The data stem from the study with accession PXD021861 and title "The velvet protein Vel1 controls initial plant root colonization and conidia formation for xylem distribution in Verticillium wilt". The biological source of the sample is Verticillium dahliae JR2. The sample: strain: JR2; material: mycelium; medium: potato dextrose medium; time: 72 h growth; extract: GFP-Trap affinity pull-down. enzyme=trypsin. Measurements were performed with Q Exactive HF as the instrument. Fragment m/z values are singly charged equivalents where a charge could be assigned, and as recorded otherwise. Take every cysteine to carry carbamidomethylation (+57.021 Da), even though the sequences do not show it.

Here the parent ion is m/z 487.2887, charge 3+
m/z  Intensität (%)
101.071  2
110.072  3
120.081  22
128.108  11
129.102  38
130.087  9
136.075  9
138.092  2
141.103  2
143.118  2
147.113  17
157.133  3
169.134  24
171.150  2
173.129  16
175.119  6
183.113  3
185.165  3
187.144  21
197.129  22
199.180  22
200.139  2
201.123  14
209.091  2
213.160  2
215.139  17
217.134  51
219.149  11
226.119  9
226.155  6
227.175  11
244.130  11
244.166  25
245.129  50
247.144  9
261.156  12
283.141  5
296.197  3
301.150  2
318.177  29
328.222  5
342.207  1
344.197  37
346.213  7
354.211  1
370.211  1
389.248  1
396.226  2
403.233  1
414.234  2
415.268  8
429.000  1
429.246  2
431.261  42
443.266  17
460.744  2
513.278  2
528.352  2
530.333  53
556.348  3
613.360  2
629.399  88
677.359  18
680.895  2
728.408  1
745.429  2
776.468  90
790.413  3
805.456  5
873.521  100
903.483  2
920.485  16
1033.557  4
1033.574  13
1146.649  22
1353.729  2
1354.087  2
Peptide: VTILLDKFTGQPK (confidence 99%)
Modifications: none; Error: -0.2 ppm; Explained intensity: 22%; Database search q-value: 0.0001; From protein: RRM domain-containing protein (BJF96_g7078, A0A2J8EZW0); Taxon: Verticillium dahliae; Precursor neutral mass: 1458.844 Da
Peak annotations:
101.071 imm Q
120.081 imm F
129.102 y1-18
130.087 y1-17
147.113 y1
173.129 a2
183.113 b2-18
201.123 b2
226.155 y2-18
244.166 y2
296.197 b3-18
354.211 y3-18
403.233 y7(2+)
429.246 y4
460.744 y8(2+)
677.359 y6
680.895 y12(2+)
805.456 y7
920.485 y8
1033.574 y9
1146.649 y10